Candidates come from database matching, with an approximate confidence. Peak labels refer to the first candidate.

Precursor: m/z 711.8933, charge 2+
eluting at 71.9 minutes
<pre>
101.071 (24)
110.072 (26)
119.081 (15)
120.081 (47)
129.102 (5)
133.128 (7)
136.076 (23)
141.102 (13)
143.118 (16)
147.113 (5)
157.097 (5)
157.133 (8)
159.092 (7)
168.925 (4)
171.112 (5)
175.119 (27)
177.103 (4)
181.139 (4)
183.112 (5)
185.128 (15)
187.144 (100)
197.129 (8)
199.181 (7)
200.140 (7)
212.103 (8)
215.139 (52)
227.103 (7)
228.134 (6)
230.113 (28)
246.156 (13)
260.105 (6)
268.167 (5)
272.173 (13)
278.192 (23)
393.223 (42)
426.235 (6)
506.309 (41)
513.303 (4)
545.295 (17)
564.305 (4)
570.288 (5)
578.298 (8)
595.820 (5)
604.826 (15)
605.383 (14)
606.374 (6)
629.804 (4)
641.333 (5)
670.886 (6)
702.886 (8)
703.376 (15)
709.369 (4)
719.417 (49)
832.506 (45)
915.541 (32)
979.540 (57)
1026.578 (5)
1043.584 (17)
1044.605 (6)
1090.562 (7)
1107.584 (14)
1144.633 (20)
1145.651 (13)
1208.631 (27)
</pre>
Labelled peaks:
175.119: y1
246.156: y2
393.223: y3
506.309: y4
605.383: y5
719.417: y6
832.506: y7
979.540: y8
1107.584: y9
1208.631: y10
604.826: y10++
215.139: b2
915.541: y8-CH4SO
1090.562: y9-NH3
595.820: y10-H2O++
197.129: b2-H2O
426.235: b4-H2O
187.144: a2
702.886: precursor-H2O++
703.376: precursor-NH3++
200.140: int. LN-CO
212.103: int. TQ-H2O
228.134: int. LN
230.113: int. TQ
101.071: immonium Q
120.081: immonium F
Top hit: TLTQM[Oxidation]LNVIFAR (very high, 99%)
Elemental formula: C63H107N17O18S; Bonds covered: 10 of 11; From protein: Brefeldin A-inhibited guanine nucleotide-exchange protein 1 (ARFGEF1, Q9Y6D6); Organism: Homo sapiens; Precursor neutral mass: 1421.772 Da; Stretches of unproven order: T1-L2

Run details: Sample origin: Homo sapiens. Peptides were fragmented with HCD.